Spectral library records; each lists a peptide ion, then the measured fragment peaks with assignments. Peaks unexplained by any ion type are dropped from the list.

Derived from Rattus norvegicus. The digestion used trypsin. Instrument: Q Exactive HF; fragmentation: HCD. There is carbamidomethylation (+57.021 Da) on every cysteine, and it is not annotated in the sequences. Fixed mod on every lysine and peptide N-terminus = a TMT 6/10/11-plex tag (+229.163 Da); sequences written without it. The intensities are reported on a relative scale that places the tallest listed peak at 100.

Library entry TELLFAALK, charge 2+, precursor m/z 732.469
102.055 10 imm(E)
120.081 33 imm(F)
230.171 68 cleaved tag
331.219 10 b1
376.276 100 y1
460.261 14 b2
489.360 48 y2
560.396 10 y3
573.346 15 b3
631.434 11 y4
686.433 18 b4
778.509 13 y5
Est. probability: 0.99

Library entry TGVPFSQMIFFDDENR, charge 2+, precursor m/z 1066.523
101.071 8 imm(Q)
175.119 13 y1
230.171 29 cleaved tag
244.092 7 int(EN)
289.162 18 y2
331.219 12 b1
388.239 34 b2
418.205 28 y3
459.314 47 a3
487.308 100 b3
533.233 36 y4
648.258 6 y5
731.430 6 b5
795.326 7 y6
942.396 11 y7
1055.477 6 y8
1057.517 8 prec-H2O(2+)
1058.004 13 prec-NH3(2+)
1077.559 9 b8
1186.520 8 y9
1337.702 8 b10
1401.606 7 y11
1599.815 8 b12
1645.734 71 y13
1714.837 7 b13
1801.835 10 y15
Est. probability: 0.99

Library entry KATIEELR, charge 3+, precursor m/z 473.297
102.055 16 imm(E)
112.087 17 imm(R-NH3)
158.093 22 y1-NH3
175.119 92 y1
230.171 100 cleaved tag
288.203 72 y2
436.803 7 b4(2+)
501.325 29 b5(2+)
565.846 69 b6(2+)
Est. probability: 0.95